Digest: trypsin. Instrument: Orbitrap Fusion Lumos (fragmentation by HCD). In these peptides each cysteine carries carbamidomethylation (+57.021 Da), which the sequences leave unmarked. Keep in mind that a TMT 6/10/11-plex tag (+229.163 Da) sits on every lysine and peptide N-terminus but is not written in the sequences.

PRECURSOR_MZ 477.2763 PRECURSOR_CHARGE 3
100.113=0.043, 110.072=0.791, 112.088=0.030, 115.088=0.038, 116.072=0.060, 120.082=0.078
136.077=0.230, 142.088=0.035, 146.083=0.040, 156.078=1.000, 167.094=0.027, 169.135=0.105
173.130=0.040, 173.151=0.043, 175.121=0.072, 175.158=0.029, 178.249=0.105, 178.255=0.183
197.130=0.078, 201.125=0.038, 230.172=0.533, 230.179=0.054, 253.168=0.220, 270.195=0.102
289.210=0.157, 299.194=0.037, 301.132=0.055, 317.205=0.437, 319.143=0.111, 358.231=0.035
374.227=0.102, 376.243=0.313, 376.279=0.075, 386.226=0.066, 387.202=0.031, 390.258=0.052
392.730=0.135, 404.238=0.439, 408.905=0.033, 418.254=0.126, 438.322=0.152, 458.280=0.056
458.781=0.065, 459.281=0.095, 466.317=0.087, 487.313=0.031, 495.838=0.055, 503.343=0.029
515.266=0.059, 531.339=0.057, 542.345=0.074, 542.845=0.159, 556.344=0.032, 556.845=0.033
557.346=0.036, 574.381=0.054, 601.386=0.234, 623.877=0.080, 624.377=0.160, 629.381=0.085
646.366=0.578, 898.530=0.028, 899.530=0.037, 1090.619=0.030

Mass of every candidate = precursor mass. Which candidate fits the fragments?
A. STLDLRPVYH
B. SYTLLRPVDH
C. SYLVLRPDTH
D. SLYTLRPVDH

STLDLRPVYH (A).

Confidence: 99%
Ion assignments: [(110.07, "H immonium"), (112.09, "R-NH3 immonium"), (136.08, "Y immonium"), (156.08, "y1"), (169.14, "int(PV-CO)"), (197.13, "int(PV)"), (230.17, "tag ion"), (270.20, "int(LR)"), (289.21, "a1"), (301.13, "y2-H2O"), (317.21, "b1"), (319.14, "y2"), (390.26, "a2"), (392.73, "y6++"), (418.25, "b2"), (458.28, "b6++"), (458.78, "b6++ M+1"), (466.32, "int(LRPV)"), (503.34, "a3"), (515.27, "y4"), (531.34, "b3"), (556.34, "b8++"), (556.85, "b8++ M+1"), (557.35, "b8++ M+2"), (646.37, "b4"), (898.53, "b6-NH3")]